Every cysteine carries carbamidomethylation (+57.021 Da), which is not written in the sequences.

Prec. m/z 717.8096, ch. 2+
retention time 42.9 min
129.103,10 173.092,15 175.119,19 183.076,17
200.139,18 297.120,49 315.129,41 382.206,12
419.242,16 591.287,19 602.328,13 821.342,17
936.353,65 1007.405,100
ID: EANLADDN[+0.9840]GDFPR 98%
Monoisotopic mass: 1433.6059 Da; Backbone bonds with an ion: 6 of 12; Residues whose order the peaks leave open: E1-N3, A5-D6, D7-N8, G9-D10, F11-P12
Annotation: {"173.092": "a2", "175.119": "y1", "183.076": "b2-18", "297.120": "b3-18", "315.129": "b3", "419.242": "y3", "591.287": "y5", "821.342": "y7", "1007.405": "y9"}

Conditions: The material is from Microbacterium sp. Conditions of this sample: strain: HG3. Protein cleavage by trypsin. Run on Q Exactive HF.